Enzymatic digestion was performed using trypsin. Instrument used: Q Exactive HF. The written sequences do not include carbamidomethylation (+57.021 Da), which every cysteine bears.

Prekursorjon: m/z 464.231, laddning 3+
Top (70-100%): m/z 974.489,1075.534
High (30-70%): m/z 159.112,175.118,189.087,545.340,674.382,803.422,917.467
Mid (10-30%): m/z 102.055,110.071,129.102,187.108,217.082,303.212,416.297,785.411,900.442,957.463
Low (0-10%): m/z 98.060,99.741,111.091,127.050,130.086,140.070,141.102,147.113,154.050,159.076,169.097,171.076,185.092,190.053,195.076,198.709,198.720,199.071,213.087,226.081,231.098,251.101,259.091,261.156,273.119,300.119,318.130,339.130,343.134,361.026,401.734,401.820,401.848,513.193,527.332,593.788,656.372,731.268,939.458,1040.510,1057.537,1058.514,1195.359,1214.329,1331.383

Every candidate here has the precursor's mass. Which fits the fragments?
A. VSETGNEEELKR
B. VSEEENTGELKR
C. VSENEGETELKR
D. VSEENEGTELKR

Option A, VSETGNEEELKR. How many b and y ions does each candidate match? 10 for A, 6 for B, 6 for C and 6 for D.

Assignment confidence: 0.99
What each peak is: 974.489 [y8], 1075.534 [y9], 674.382 [y5], 803.422 [y6], 545.340 [y4], 175.118 [y1], 159.112 [a2], 917.467 [y7], 189.087 [internal SE-CO], 957.463 [y8-NH3], 217.082 [internal SE], 102.055 [E immonium], 785.411 [y6-H2O], 416.297 [y3], 187.108 [b2], 303.212 [y2], 900.442 [y7-NH3], 1058.514 [y9-NH3], 213.087 [internal ET-H2O], 656.372 [y5-H2O], 169.097 [b2-H2O], 199.071 [internal SE-H2O], 159.076 [internal TG], 318.130 [internal SET], 273.119 [internal TGN], 300.119 [internal SET-H2O], 259.091 [internal EE], 527.332 [y4-H2O], 593.788 [y10-H2O^2], 231.098 [internal ET]